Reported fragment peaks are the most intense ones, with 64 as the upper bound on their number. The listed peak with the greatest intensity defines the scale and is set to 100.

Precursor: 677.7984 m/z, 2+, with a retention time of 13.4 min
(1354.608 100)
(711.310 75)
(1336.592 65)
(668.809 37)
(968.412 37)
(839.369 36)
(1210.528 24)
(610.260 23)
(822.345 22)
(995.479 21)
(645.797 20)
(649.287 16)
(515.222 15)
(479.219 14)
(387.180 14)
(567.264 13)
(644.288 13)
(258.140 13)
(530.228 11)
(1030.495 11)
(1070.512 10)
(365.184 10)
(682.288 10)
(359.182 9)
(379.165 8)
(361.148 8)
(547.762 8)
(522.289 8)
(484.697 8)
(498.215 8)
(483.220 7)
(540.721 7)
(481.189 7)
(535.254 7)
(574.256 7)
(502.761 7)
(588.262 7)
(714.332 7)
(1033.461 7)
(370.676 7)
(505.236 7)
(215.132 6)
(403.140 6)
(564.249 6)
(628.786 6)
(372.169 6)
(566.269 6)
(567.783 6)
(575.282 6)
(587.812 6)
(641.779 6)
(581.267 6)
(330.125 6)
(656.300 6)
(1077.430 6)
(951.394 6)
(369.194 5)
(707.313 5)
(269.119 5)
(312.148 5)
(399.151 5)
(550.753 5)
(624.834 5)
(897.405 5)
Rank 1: GSLEEQTMNM[+15.9949]AK (98%)
Chemical formula: C53H91N15O22S2
Mass error: -6.1 ppm
Explained intensity: 44%
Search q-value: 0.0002
Order not fixed by the main ion series: M10-K12
Ions assigned: 365.184 y3 +M[+15.9949]AK, 479.219 y4 +N, 610.260 y5 +M, 711.310 y6 +T, 839.369 y7 +Q, 968.412 y8 +E, 1210.528 y10 +LE, 649.287 y11++ +S, 258.140 b3 +GSL, 387.180 b4 +E, 644.288 b6 +EQ, 822.345 y7-NH3, 951.394 y8-NH3, 540.721 y9-NH3++, 498.215 b5-H2O, 645.797 precursor-CH4SO++, 668.809 precursor-H2O++, 361.148 internal QTM

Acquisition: Protease: trypsin.